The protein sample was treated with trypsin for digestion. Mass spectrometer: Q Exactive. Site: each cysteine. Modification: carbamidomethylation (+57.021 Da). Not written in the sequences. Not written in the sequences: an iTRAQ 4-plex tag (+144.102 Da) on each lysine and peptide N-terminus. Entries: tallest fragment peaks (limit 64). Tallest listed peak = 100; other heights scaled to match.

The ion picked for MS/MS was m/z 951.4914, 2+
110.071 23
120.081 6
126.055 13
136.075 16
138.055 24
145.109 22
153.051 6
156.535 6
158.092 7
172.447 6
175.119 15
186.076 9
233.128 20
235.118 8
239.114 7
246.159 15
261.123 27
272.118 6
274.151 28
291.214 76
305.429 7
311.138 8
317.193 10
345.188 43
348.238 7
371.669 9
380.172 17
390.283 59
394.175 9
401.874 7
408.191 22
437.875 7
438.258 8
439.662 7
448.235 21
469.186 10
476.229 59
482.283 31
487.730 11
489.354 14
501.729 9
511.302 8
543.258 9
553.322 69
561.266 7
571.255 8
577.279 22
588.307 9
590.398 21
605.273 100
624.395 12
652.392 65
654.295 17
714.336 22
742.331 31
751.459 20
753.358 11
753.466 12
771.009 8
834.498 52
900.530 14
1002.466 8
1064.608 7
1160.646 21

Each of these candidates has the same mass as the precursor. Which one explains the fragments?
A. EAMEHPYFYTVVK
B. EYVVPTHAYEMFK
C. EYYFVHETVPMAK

Which one? A, EAMEHPYFYTVVK. The counts of b and y ions that match are 13 for A, 2 for B and 2 for C.

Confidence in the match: confident, 99%
Ions assigned:
110.071 imm(H)
120.081 imm(F)
136.075 imm(Y)
145.109 tag ion
233.128 int. PY-CO
235.118 int. HP
246.159 a1
261.123 int. PY
274.151 b1
291.214 y1
311.138 int. YF
317.193 a2
345.188 b2
390.283 y2
408.191 int. PYF
448.235 a3
469.186 int. AMEH
476.229 b3
489.354 y3
501.729 b7²⁺
571.255 int. PYFY
577.279 a4
590.398 y4
605.273 b4
714.336 a5
742.331 b5
753.466 y5
900.530 y6
1160.646 y8